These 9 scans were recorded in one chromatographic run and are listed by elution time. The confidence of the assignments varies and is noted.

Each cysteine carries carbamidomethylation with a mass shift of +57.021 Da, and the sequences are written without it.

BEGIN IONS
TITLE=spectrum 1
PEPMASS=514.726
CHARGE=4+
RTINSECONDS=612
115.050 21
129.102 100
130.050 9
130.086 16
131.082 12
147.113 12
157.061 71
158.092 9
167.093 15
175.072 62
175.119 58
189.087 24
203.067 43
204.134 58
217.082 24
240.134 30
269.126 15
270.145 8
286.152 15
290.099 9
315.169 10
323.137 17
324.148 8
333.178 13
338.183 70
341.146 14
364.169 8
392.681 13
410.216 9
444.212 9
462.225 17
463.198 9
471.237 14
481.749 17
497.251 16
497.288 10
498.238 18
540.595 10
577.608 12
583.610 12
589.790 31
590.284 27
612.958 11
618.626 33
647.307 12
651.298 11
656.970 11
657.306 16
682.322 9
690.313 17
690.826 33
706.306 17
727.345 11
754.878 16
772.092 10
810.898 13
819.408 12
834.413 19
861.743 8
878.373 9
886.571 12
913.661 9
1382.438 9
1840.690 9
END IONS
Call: SDSEEKSDSEKKEDEEGK [90%]
Labelled peaks: 129.102 -> y1-H2O, 130.086 -> y1-NH3, 147.113 -> y1, 167.093 -> y3²⁺, 175.072 -> a2, 203.067 -> b2, 204.134 -> y2, 290.099 -> b3, 315.169 -> y3-H2O, 333.178 -> y3, 444.212 -> y4-H2O, 462.225 -> y4, 481.749 -> y8²⁺, 589.790 -> y10²⁺

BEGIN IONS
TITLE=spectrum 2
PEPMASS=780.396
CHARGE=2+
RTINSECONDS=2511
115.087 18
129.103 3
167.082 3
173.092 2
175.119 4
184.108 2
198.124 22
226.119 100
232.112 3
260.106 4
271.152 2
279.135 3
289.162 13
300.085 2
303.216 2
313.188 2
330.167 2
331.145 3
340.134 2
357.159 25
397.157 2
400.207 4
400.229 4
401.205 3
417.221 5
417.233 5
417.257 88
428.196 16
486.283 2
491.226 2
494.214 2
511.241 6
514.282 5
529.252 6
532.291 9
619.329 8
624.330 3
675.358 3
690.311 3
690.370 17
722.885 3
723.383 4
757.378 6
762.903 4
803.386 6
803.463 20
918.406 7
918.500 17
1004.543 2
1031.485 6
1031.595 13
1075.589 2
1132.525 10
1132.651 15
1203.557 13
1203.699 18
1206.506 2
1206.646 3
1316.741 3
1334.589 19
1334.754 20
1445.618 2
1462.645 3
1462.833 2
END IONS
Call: PQMATLDIASN[Deamidated]NRK [99%]
Labelled peaks: 129.103 -> y1-H2O, 173.092 -> internal AT, 198.124 -> a2, 226.119 -> b2, 232.112 -> internal QM-CO, 260.106 -> internal QM, 271.152 -> internal NR, 303.216 -> y2, 330.167 -> internal TLD, 331.145 -> internal QMA, 340.134 -> b3-NH3, 357.159 -> b3, 400.229 -> y3-NH3, 401.205 -> internal ATLD, 417.257 -> y3, 428.196 -> b4

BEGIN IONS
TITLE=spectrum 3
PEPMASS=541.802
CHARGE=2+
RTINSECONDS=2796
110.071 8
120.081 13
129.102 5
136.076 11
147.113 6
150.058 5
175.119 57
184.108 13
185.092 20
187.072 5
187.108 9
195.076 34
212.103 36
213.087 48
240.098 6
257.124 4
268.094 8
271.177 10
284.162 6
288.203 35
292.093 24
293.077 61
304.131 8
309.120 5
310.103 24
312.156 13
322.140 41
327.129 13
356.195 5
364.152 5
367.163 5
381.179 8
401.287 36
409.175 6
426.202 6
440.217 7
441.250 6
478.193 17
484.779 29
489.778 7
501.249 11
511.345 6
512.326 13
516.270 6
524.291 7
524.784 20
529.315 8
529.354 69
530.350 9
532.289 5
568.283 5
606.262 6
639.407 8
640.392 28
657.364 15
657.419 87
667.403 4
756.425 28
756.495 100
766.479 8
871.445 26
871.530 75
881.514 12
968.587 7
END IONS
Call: NPDVQQILR [99%]
Labelled peaks: 175.119 -> y1, 184.108 -> a2, 195.076 -> b2-NH3, 212.103 -> b2, 271.177 -> y2-NH3, 288.203 -> y2, 309.120 -> b3-H2O, 310.103 -> b3-NH3, 312.156 -> internal PDV, 327.129 -> b3, 356.195 -> internal VQQ, 401.287 -> y3, 409.175 -> b4-NH3, 426.202 -> b4, 440.217 -> internal PDVQ, 484.779 -> y8²⁺

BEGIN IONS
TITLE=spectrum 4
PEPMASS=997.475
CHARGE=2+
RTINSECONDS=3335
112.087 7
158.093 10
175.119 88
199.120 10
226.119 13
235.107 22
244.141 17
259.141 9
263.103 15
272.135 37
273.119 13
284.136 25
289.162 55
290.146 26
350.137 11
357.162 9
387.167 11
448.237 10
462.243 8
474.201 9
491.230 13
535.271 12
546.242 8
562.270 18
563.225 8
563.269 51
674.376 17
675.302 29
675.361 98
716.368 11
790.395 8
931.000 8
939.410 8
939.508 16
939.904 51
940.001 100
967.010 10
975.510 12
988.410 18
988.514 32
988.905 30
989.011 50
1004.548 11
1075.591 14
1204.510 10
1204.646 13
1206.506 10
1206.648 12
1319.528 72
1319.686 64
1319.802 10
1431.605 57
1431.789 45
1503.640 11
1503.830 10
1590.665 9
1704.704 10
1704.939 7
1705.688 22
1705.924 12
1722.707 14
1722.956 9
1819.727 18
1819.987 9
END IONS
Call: DFSGRPQMATLDIASN[Deamidated]NR [70%]; else DFSGRPQMATLDIASNN[Deamidated]R [20%]
Too few site-determining ions to place the modification firmly.
Labelled peaks for the leading candidate: 112.087 -> imm(R-NH3), 158.093 -> y1-NH3, 175.119 -> y1, 235.107 -> a2, 263.103 -> b2, 272.135 -> y2-NH3, 289.162 -> y2, 350.137 -> b3, 387.167 -> y3-NH3, 474.201 -> y4-NH3, 491.230 -> y4, 546.242 -> b10²⁺

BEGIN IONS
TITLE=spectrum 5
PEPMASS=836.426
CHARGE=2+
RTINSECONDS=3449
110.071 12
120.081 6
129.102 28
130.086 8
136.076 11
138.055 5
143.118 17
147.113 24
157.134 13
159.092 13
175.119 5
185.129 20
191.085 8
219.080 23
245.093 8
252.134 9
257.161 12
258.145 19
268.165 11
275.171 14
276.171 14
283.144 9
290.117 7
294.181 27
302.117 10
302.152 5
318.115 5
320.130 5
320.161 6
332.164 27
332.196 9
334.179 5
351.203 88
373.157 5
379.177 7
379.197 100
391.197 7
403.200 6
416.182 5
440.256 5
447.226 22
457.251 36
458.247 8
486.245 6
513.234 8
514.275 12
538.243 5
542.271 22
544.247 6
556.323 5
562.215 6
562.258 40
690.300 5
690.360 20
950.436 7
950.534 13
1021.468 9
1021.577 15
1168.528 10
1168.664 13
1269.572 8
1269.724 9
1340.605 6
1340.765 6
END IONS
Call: LAM[Oxidation]ATFALFKDGDQK [99%]
Labelled peaks: 120.081 -> imm(F), 129.102 -> y1-H2O, 130.086 -> y1-NH3, 147.113 -> y1, 157.134 -> a2, 185.129 -> b2, 257.161 -> y2-H2O, 258.145 -> y2-NH3, 268.165 -> b3-CH4SO, 275.171 -> y2, 290.117 -> internal AM[Oxidation]A, 302.117 -> internal M[Oxidation]AT-H2O, 302.152 -> internal ATF-H2O, 320.130 -> internal M[Oxidation]AT, 320.161 -> internal ATF, 332.164 -> b3, 332.196 -> internal FAL, 391.197 -> internal FKD, 403.200 -> b4

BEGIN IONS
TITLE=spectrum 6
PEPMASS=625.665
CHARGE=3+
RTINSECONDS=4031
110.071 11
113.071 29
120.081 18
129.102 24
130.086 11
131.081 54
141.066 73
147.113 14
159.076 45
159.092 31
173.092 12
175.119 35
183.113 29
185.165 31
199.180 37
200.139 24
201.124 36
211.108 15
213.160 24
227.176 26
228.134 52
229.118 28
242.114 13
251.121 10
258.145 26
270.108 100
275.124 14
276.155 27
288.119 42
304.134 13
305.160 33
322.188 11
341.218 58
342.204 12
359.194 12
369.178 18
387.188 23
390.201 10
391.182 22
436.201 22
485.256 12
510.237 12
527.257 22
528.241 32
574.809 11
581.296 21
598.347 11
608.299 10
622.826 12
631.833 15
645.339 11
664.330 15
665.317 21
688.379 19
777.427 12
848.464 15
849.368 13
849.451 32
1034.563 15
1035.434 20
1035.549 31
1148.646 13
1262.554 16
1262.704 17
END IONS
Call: GTEVIINLWALHHN[Deamidated]EK [50%]; else GTEVIIN[Deamidated]LWALHHNEK [40%]
Too few site-determining ions to place the modification firmly.
Labelled peaks for the leading candidate: 110.071 -> imm(H), 129.102 -> y1-H2O, 130.086 -> y1-NH3, 131.081 -> a2, 141.066 -> b2-H2O, 147.113 -> y1, 159.076 -> b2, 159.092 -> imm(W), 258.145 -> y2-H2O, 270.108 -> b3-H2O, 276.155 -> y2, 288.119 -> b3, 322.188 -> internal ALH, 341.218 -> internal IIN, 342.204 -> internal EVI, 359.194 -> a4, 369.178 -> b4-H2O, 387.188 -> b4, 391.182 -> y3, 528.241 -> y4

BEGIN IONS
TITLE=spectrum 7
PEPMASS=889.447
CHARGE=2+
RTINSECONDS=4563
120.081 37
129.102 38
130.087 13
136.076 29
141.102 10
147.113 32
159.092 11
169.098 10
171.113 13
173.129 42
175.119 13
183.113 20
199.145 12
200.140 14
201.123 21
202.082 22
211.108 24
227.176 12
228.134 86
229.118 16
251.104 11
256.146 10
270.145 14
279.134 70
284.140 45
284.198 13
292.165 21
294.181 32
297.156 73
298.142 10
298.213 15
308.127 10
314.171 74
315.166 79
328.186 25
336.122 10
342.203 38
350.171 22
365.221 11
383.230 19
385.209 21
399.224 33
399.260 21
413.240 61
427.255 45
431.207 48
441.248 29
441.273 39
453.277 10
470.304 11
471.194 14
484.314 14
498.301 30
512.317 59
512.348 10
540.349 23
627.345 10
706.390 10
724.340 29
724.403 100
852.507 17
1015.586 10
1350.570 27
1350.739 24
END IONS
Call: LNSIGN[Deamidated]YYKPWFFK [85%]
Labelled peaks: 120.081 -> imm(F), 129.102 -> y1-H2O, 130.087 -> y1-NH3, 136.076 -> imm(Y), 147.113 -> y1, 159.092 -> imm(W), 200.140 -> a2, 211.108 -> b2-NH3, 228.134 -> b2, 294.181 -> y2, 297.156 -> b3-H2O, 298.142 -> b3-NH3, 315.166 -> b3, 431.207 -> internal PWF, 441.248 -> y3

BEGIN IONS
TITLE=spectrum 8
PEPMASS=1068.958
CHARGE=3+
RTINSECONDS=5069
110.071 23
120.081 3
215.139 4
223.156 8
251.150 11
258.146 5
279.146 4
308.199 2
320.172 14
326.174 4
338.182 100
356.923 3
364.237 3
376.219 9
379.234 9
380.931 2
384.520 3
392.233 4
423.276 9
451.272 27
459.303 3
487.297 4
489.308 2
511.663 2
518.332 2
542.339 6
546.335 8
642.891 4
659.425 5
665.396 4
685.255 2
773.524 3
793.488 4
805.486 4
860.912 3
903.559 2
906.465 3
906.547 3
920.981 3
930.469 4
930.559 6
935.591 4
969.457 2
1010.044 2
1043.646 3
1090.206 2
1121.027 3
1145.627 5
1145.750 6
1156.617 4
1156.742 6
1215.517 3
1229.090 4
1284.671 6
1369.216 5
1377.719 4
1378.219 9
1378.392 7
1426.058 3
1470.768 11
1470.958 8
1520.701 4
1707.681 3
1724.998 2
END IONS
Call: SLHLPPLAPGFLHLLQPDLPIYLLGLTQK [60%]
Labelled peaks: 110.071 -> imm(H), 120.081 -> imm(F), 215.139 -> internal LT, 258.146 -> y2-NH3, 308.199 -> internal LPP, 320.172 -> b3-H2O, 326.174 -> internal PDL, 338.182 -> b3, 364.237 -> internal LHL, 376.219 -> y3, 423.276 -> a4, 451.272 -> b4, 487.297 -> internal LPIY, 489.308 -> y4, 546.335 -> y5, 659.425 -> y6

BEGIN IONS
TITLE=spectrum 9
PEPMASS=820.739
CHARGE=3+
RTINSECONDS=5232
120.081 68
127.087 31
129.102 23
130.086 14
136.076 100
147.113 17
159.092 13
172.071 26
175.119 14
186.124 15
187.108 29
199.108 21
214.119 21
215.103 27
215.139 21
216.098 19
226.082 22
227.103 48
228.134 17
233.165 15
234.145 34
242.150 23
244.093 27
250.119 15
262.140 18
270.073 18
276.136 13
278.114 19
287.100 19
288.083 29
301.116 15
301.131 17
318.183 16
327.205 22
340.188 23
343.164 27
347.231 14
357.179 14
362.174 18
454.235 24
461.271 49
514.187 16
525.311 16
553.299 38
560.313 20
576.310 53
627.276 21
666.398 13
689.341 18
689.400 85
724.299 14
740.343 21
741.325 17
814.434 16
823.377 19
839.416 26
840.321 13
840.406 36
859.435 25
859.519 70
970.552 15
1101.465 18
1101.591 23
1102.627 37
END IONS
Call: N[Deamidated]GDPELNVIQNYNEGIIDNLSK [40%]; else NGDPELNVIQNYNEGIIDNLSK with an M+1 precursor [20%]; else NGDPELN[Deamidated]VIQNYNEGIIDNLSK [10%]; else NGDPELNVIQN[Deamidated]YNEGIIDNLSK [5%]
Labelled peaks for the leading candidate: 129.102 -> y1-H2O, 130.086 -> y1-NH3, 136.076 -> imm(Y), 147.113 -> y1, 234.145 -> y2, 270.073 -> b3-H2O, 288.083 -> b3, 301.116 -> internal NEG, 327.205 -> internal LNV, 340.188 -> internal PEL, 343.164 -> internal IDN, 347.231 -> y3, 357.179 -> internal ELN, 461.271 -> y4, 514.187 -> b5, 553.299 -> internal PELNV

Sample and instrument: This sample is of Homo sapiens origin. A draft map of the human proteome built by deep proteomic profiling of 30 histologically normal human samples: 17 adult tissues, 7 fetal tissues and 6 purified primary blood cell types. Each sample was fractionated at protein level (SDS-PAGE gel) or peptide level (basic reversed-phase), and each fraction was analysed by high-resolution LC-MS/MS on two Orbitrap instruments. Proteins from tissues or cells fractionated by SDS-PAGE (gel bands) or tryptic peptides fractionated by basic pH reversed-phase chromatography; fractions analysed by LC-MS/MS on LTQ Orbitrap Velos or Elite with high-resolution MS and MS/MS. Sample details: clinical group: histologically normal; time: adult; material: adrenal gland; extract: SDS-PAGE gel protein fractionation; method: gel fractionation, LTQ Orbitrap Elite; fraction: 14. The peptides come from proteins digested with trypsin. For these spectra the fragmentation method was HCD.